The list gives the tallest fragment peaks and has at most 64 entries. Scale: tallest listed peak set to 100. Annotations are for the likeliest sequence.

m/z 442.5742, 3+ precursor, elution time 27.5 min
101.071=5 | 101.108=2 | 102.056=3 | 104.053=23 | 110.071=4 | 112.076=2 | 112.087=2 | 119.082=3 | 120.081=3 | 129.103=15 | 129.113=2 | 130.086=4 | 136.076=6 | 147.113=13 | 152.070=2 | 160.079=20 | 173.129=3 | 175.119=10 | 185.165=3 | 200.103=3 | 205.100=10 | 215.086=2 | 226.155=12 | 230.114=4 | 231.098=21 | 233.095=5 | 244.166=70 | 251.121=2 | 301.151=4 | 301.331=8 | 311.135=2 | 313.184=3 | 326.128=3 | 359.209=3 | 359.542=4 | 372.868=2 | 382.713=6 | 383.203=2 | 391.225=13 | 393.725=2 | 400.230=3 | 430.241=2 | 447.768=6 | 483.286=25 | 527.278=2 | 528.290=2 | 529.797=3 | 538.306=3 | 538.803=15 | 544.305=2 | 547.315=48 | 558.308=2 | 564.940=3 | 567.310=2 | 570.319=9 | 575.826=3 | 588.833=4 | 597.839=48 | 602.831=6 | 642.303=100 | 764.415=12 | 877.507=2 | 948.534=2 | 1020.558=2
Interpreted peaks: immonium Q = 101.071; immonium M = 104.053; immonium R-NH3 = 112.087; immonium R = 129.113; y1 = 175.119; a2 = 205.100; b2-H2O = 215.086; b2 = 233.095; int TQA = 301.151; y6-NH3^2+ = 382.713; y3-NH3 = 383.203; y6^2+ = 391.225; y3 = 400.230; y7^2+ = 447.768; y8^2+ = 483.286; y4 = 528.290; y9-NH3^2+ = 538.803; y9^2+ = 547.315; y10-H2O^2+ = 588.833; y10^2+ = 597.839; y6-NH3 = 764.415; y7-NH3 = 877.507; y8-NH3 = 948.534
Matches:
#1 MTQALPRQPQR | high, 99%
Formula: C55H96N20O16S
Calculated mass: 1324.7034 Da
Precursor mass error: -2.0 ppm
Measured neutral mass: 1324.701 Da

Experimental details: Origin (species): Mus musculus. Sample details: strain: C57BL/10J; extract: SDS lysate, MED FASP LysC and trypsin digest. Peptides were generated by digestion with trypsin. Spectra were acquired by HCD fragmentation; the instrument was Q Exactive HF.